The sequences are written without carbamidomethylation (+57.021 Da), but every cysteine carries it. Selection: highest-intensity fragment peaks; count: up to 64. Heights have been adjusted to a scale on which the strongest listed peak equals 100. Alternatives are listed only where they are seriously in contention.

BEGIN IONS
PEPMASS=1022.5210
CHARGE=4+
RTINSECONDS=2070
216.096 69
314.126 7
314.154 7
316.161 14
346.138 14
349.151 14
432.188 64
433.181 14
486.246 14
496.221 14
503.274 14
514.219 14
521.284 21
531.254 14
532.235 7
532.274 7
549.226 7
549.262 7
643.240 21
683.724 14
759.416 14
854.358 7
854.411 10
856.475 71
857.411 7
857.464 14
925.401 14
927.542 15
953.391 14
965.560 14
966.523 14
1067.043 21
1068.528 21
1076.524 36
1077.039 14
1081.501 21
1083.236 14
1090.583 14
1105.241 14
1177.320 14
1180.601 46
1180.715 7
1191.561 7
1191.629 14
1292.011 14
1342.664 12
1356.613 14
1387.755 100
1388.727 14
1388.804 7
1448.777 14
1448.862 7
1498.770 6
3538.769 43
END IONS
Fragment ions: 759.416: y7; 856.475: y8 +P; 1090.583: y10 +YA; 1191.629: y11 +T; 1387.755: y13 +PV; 966.523: y18(2+); 1448.777: y27(2+); 3538.769: y32; 216.096: b2 +TN; 549.262: b5 +FSV; 1498.770: y14-H2O; 346.138: b3-NH3; 432.188: b4-H2O; 531.254: b5-H2O; 532.235: b5-NH3; 349.151: int(NFS); 532.274: int(PVTYA)
Best hit: TNFSVPEWDDPNVKNLVAEVSTKEPVTYAPSPLSEVK, probability 0.90
Modified residues: none
Chemical formula: C184H284N44O61
Monoisotopic mass: 4086.0474 Da
Explained intensity: 47%
Residues whose order the peaks leave open: T1-N2, F3-V5, P6-D10, P11-E19, V20-E24, P25-V26, Y28-A29, S31-K37

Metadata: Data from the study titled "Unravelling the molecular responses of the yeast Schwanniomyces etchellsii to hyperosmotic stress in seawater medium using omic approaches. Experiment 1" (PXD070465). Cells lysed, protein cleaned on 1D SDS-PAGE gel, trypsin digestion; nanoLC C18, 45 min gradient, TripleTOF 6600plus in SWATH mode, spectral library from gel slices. Recorded for this sample: organism: Schwanniomyces etchellsii; strain: CECT 11406; material: yeast cells. Proteins were cut into peptides with trypsin. These spectra were measured on TripleTOF 6600+.